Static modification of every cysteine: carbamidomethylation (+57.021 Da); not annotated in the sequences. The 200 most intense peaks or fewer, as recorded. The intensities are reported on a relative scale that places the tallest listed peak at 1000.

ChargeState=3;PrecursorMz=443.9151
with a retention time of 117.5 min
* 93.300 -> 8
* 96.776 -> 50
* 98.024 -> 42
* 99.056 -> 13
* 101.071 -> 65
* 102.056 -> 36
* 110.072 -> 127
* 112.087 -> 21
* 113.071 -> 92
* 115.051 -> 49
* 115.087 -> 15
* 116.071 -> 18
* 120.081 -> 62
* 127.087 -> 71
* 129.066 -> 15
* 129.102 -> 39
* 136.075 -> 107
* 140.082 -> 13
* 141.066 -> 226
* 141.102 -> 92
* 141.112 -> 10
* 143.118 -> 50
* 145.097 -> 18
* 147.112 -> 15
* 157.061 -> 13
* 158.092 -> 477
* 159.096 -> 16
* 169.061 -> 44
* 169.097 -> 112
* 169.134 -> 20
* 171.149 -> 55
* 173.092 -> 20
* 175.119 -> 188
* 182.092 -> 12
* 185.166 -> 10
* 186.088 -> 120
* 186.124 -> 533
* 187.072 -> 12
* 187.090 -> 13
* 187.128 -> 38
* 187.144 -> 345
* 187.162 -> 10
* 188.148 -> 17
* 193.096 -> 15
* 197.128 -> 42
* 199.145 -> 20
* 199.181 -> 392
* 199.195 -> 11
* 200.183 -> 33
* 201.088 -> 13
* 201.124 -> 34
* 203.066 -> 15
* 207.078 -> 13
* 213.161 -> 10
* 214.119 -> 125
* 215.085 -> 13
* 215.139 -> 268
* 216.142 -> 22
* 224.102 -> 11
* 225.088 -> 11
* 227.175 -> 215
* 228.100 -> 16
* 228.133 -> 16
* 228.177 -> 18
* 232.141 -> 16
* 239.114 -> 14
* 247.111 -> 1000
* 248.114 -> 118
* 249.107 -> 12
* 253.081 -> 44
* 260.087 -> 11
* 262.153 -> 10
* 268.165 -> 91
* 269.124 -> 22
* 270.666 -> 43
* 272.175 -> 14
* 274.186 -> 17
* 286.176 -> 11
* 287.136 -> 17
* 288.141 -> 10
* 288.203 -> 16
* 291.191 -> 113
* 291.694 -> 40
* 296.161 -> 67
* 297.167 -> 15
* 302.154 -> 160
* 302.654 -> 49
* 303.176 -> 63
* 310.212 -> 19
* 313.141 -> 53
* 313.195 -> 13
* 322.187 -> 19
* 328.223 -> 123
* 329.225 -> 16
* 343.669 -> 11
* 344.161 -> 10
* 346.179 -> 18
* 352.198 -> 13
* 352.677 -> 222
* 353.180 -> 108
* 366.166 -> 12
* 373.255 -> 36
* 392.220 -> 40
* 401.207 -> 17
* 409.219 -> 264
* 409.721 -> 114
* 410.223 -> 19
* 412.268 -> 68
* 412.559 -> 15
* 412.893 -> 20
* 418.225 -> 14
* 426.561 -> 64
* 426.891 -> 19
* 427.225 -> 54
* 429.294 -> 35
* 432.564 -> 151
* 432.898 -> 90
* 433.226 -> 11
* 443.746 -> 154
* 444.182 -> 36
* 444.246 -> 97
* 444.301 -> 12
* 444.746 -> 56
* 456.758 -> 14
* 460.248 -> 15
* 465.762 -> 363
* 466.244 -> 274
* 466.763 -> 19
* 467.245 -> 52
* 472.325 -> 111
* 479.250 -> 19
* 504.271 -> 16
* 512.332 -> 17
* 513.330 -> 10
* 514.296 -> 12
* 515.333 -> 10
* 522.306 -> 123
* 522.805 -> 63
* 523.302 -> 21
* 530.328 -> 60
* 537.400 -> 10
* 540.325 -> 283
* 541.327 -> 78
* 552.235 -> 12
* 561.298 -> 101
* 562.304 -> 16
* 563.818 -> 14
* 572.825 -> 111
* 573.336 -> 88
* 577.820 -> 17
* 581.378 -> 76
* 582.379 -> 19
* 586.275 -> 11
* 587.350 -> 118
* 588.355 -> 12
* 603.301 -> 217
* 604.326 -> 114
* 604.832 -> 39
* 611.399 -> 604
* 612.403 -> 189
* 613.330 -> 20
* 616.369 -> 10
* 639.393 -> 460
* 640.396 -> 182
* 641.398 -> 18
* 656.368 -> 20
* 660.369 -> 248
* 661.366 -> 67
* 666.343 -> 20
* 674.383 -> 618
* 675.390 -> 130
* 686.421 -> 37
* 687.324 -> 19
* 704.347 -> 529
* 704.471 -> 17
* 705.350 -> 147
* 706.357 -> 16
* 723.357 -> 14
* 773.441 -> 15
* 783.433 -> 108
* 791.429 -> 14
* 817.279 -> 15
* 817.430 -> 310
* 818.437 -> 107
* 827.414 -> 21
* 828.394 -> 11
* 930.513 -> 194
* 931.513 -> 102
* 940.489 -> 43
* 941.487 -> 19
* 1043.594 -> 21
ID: NATLLITHYQR (prob. 98%)
Precursor error: +2.5 ppm; Bonds covered: 9 of 10; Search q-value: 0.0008; Specificity: one end was not made by the enzyme
Annotation: y1 at 175.12 | y2 at 303.18 | y3 at 466.24 | y4 at 603.30 | y4²⁺ at 302.15 | y5 at 704.35 | y5²⁺ at 352.68 | y6 at 817.43 | y6²⁺ at 409.22 | y7 at 930.51 | y7²⁺ at 465.76 | y8 at 1043.59 | y8²⁺ at 522.31 | y9²⁺ at 572.83 | b2 at 186.09 | b3 at 287.14 | y4-NH3 at 586.28 | y5-NH3 at 687.32 | y5-H2O²⁺ at 343.67 | y5-NH3²⁺ at 344.16 | y7-H2O²⁺ at 456.76 | y9-H2O²⁺ at 563.82 | b2-NH3 at 169.06 | b3-H2O at 269.12 | a2 at 158.09 | internal-ATL-H2O at 268.17 | internal-ATL at 286.18 | internal-TLL-H2O at 310.21 | internal-TLL at 328.22 | internal-ITH at 352.20 | Imm-Q at 101.07 | Imm-H at 110.07 | Imm-R-NH3 at 112.09 | Imm-Y at 136.08 | a2+i at 159.10 | b2+i at 187.09 | y4²⁺+i at 302.65 | internal-TLL+i at 329.23 | y5²⁺+i at 353.18 | y6²⁺+i at 409.72 | y6²⁺+2i at 410.22 | y3+i at 467.25 | y8²⁺+i at 522.81 | y8²⁺+2i at 523.30 | y5+i at 705.35 | y5+2i at 706.36 | y6+i at 818.44 | y7+i at 931.51

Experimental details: Proteolysis was carried out with trypsin. Recorded with HCD fragmentation (instrument: Q Exactive).